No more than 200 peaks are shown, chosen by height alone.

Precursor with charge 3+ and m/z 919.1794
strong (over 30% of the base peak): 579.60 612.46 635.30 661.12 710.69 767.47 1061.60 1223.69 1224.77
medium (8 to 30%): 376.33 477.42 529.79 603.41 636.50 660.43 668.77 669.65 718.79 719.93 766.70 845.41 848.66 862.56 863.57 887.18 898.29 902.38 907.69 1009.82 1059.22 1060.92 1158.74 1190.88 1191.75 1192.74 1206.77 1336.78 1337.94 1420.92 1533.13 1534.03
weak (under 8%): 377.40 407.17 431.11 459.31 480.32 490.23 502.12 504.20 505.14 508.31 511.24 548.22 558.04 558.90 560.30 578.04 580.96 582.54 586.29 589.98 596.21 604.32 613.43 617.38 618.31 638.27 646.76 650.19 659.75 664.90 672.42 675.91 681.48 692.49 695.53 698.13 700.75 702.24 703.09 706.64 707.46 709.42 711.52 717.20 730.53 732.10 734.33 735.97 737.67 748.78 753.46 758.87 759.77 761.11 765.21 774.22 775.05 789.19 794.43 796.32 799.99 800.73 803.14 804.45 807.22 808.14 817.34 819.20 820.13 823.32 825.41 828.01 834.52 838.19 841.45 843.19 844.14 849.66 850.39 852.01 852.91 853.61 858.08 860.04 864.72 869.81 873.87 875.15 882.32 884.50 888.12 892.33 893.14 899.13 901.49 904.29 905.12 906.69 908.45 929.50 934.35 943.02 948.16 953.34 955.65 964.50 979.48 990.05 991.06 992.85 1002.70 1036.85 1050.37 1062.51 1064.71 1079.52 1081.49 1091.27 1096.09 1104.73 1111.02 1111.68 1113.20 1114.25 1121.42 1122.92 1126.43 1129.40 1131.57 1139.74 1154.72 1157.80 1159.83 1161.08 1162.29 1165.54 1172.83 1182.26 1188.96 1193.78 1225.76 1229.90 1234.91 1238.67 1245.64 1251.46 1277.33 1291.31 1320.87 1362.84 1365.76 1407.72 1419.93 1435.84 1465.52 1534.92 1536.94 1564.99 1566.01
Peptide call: [TMT6plex]-APLTSYPVVYVLPMM[Oxidation]NVSATK[TMT6plex]
Estimated confidence: fair, 70%
Alternative assignments: [TMT6plex]-APLTSYPVVYVLPM[Oxidation]MNVSATK[TMT6plex], speculative, 30%
The peaks do not settle the modification site.
From protein: leucine--tRNA ligase (PAPYR_1880, A0ABQ8URH5) | Residues: 398-418 | Organism: Paratrimastix pyriformis
Fragment matches for the first candidate: 376.33 (y1), 477.42 (y2), 635.30 (y4), 848.66 (y6), 1223.69 (y9), 1336.78 (y10), 668.77 (y10²⁺), 1435.84 (y11), 718.79 (y11²⁺), 612.46 (b4), 862.56 (b6), 1157.80 (b9), 579.60 (b9²⁺), 1320.87 (b10), 661.12 (b10²⁺), 1419.93 (b11), 710.69 (b11²⁺), 1190.88 (b20²⁺), 377.40 (y1 M+1), 613.43 (b4 M+1), 636.50 (y4 M+1), 1224.77 (y9 M+1)

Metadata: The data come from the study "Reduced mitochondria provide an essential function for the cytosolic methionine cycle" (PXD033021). The biological material was derived from Paratrimastix pyriformis. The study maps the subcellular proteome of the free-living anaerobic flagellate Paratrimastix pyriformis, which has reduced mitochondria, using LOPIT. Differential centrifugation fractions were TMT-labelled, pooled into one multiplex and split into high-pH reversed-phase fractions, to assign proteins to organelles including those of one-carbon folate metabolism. Sample details: material: cells; tmt channels: differential centrifugation subcellular fractions (LOPIT). Protease: trypsin. The measurements used Orbitrap Fusion as the mass spectrometer and CID for fragmentation. Fragment m/z values are accurate only to about 0.5.